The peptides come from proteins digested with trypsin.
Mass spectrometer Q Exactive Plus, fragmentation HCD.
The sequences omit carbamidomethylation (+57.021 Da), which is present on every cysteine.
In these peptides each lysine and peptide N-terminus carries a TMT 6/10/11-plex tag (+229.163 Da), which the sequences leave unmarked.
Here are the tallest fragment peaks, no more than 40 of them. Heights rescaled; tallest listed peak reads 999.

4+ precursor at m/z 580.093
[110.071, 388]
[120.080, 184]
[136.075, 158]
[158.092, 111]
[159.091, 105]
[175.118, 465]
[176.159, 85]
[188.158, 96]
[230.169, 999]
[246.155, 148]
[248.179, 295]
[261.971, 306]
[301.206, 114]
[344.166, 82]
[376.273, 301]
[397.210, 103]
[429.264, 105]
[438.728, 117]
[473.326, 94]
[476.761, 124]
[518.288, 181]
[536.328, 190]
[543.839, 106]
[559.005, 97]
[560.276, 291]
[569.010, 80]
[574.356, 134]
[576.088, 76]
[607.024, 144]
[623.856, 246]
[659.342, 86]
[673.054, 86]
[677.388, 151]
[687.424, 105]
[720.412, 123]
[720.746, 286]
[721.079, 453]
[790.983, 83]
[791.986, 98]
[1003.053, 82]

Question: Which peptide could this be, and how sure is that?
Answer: AAGIGKDFKENPNLR - 0.99

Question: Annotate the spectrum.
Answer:
175.118 → y1
623.856 → y8++
673.054 → y14+++
301.206 → b1
429.264 → b3
536.328 → b7++
569.010 → b10+++
607.024 → b11+++
677.388 → b13+++
158.092 → y1-NH3
120.080 → immonium F
230.169 → cleaved tag

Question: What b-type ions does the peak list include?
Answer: b1, b3, b7, b10, b11 and b13.

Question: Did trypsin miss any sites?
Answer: 2, located after K6 and K9.

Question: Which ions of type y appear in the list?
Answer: y1, y8 and y14.

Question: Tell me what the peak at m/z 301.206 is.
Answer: m/z 301.206 is due to b1, that is, the first residue (A), charge 1+.